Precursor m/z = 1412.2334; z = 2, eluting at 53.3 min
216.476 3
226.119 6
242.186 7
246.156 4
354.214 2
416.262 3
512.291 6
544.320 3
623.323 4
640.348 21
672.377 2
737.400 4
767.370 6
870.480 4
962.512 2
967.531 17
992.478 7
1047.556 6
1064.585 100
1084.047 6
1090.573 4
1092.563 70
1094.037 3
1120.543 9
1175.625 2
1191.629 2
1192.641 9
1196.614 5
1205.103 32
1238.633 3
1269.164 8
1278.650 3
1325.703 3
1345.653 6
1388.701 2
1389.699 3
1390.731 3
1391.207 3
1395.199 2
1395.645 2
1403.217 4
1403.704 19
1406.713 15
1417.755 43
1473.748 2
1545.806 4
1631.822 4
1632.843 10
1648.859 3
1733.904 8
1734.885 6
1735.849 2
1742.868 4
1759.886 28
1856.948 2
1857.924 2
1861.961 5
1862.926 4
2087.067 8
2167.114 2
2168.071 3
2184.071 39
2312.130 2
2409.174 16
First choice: [+42.0106]-MLKPQPPQQTSQPQQPPPTQQAVAR, probability 0.99
Formula: C122H199N37O38S; Theoretical neutral mass: 2822.4497 Da; Mass error: +0.9 ppm; Intensity explained: 74%; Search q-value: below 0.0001; Protein match: Ataxin-2-like protein (Atxn2l, Q7TQH0); Residues: 1-25; Taxon: Mus musculus; Observed mass: 2822.452 Da
Annotated peaks:
* 1064.585 = y(10)
* 1092.563 = y(20)++
* 1417.755 = y(13)
* 1759.886 = b(15)
* 640.348 = b(5)
* 1403.704 = parent-NH3++
* 967.531 = y(9)
* 1406.713 = b(12)
* 1632.843 = y(15)
* 1192.641 = y(11)
* 1269.164 = y(23)++
* 1733.904 = y(16)
* 2087.067 = y(19)
* 242.186 = int. LK
* 512.291 = b(4)
* 1047.556 = y(10)-NH3
* 226.119 = int. PQ
* 1084.047 = y(20)-NH3++
* 1861.961 = y(17)
* 1196.614 = y(22)-NH3++
* 1545.806 = y(14)
* 870.480 = y(8)
* 1742.868 = b(15)-NH3
* 1403.217 = parent-H2O++
* 1631.822 = b(14)
* 623.323 = b(5)-NH3
* 737.400 = b(6)
* 246.156 = y(2)
* 1090.573 = b(9)
* 416.262 = y(4)
* 544.320 = y(5)
* 1325.703 = y(24)++
* 1389.699 = b(12)-H2O isotope
* 1278.650 = b(11)
* 1856.948 = b(16)
* 962.512 = b(8)
* 354.214 = int. KPQ
* 1191.629 = b(10)
* 1388.701 = b(12)-H2O
* 1175.625 = y(11)-NH3
* 672.377 = y(6)

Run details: Source organism: Mus musculus. Experimental condition: strain: NRAS-mutated mouse melanoma cells; material: cultured melanoma cells; medium: HAM F-12 with 10% fetal bovine serum; extract: anti-ARAF immunoprecipitation, on-bead tryptic digest. The protease here was trypsin. Fragmentation by HCD; spectra measured on Q Exactive HF-X.